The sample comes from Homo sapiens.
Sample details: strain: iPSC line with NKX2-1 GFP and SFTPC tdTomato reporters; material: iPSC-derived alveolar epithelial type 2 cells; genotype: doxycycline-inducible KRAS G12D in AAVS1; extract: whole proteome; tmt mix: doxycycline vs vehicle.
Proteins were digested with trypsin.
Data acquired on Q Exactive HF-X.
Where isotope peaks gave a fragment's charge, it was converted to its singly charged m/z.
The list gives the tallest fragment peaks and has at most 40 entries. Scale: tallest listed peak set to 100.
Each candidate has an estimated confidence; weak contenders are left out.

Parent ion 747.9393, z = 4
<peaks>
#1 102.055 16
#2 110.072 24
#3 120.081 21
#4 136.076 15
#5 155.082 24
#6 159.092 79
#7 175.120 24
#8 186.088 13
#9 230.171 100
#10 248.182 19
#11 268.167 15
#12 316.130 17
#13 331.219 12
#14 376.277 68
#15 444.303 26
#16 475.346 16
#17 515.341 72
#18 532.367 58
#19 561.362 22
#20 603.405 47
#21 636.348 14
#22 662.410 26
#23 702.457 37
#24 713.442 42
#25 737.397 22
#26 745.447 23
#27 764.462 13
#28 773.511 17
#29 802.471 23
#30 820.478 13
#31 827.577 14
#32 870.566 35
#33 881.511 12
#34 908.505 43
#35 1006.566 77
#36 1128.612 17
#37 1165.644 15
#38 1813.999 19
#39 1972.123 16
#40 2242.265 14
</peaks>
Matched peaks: 376.277 y1, 475.346 y2, 532.367 y3, 603.405 y4, 773.511 y6, 870.566 y7, 1972.123 b13, 515.341 y3-NH3, 268.167 b3-H2O, 102.055 immonium E, 120.081 immonium F, 159.092 immonium W, 230.171 cleaved tag
What it could be:
  TLAPTWEELSK[TMT6plex]K[TMT6plex]EFPGLAGVK[TMT6plex] [0.90]
Calculated mass: 2987.7304 Da; Mass error: -0.8 ppm; Backbone bonds with an ion: 7 of 20; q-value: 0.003; Source protein: Thioredoxin domain-containing protein 5 (TXNDC5, Q8NBS9); Residues: 355-375; Organism: Homo sapiens; Order not shown by the fragments: T1-E13, G16-L17